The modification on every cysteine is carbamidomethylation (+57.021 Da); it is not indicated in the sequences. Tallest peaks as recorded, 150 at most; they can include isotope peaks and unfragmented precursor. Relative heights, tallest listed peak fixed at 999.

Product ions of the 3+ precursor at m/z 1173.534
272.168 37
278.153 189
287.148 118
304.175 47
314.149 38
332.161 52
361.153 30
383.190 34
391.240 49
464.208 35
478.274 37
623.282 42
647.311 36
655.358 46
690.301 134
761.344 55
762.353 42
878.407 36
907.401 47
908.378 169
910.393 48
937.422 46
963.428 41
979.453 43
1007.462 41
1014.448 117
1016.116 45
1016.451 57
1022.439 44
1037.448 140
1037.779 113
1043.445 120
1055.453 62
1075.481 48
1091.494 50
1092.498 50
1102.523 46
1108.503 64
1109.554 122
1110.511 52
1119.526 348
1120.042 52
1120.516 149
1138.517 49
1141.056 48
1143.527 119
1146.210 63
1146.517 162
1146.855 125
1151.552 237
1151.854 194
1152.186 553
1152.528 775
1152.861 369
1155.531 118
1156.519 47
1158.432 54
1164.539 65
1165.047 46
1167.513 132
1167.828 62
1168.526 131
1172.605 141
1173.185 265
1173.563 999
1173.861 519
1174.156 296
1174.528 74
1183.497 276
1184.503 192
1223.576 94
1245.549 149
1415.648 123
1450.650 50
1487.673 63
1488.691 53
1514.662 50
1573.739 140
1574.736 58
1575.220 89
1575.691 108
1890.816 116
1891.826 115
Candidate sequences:
  FRCPEAM[Oxidation]FQPSFLGMESAGIHETTYHSIMK | 0.90
PTMs: oxidation on M7
Calculated monoisotopic mass: 3517.5927 Da
Protein: Actin (DPMN_090914, A0A9D4L0N4)
Measured neutral mass: 3517.580 Da
Order taken from the database: F1-R2, P4-E5, S11-F12, L13-H21, E22-H26, M29-K30
What each peak is:
y2 278.153
b2-NH3 287.148
b2 304.175
int. PSF-H2O 314.149
int. PSF 332.161
y3 391.240
b3 464.208
y4 478.274
b5 690.301
b6 761.344
b6 M+1 762.353
b7 908.378
y17-H2O++ 937.422
b8-H2O 1037.448
b18-NH3++ 1043.445
b8 1055.453
y9-NH3 1092.498
y9 1109.554
y20++ 1120.042
prec-H2O+++ 1167.513
b9 1183.497
b9 M+1 1184.503
y22-H2O++ 1223.576
b12 1514.662

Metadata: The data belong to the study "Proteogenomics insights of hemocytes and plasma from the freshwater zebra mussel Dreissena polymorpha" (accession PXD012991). Taxon: Dreissena polymorpha. Protease: trypsin. The instrument in this experiment was Q Exactive.